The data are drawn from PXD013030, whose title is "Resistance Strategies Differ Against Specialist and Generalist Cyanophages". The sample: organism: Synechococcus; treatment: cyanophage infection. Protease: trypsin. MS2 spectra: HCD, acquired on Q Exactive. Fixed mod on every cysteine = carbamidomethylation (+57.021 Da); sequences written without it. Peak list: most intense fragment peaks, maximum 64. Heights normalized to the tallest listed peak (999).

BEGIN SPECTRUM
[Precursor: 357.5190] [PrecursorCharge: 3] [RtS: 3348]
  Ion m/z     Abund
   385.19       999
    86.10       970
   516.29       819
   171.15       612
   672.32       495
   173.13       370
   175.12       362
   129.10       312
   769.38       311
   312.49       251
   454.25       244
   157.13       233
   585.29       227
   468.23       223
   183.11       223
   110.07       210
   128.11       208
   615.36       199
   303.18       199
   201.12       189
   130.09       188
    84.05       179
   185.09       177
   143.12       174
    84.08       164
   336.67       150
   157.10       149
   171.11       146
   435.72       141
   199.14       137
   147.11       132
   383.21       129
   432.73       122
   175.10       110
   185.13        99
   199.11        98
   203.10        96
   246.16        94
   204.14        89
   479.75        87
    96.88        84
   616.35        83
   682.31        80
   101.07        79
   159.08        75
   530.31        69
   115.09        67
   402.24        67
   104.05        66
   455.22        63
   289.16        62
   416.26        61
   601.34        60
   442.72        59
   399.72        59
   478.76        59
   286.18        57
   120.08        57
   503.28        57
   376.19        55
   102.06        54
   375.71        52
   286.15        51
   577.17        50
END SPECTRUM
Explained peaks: 175.12 -> y1 | 246.16 -> y2 | 383.21 -> y3 | 454.25 -> y4 | 585.29 -> y5 | 672.32 -> y6 | 336.67 -> y6²⁺ | 769.38 -> y7 | 385.19 -> y7²⁺ | 435.72 -> y8²⁺ | 201.12 -> b2 | 376.19 -> y7-H2O²⁺ | 183.11 -> b2-H2O | 173.13 -> a2 | 104.05 -> Imm-M | 110.07 -> Imm-H
Top candidate: VTTPSMAHAR
Certainty: almost certain
Other candidates: n/a
Chemical formula: C44H75N15O14S | Calculated mass: 1069.5339 Da | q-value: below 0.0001 | Neutral mass: 1069.535 Da | Order not shown by the fragments: V1-T2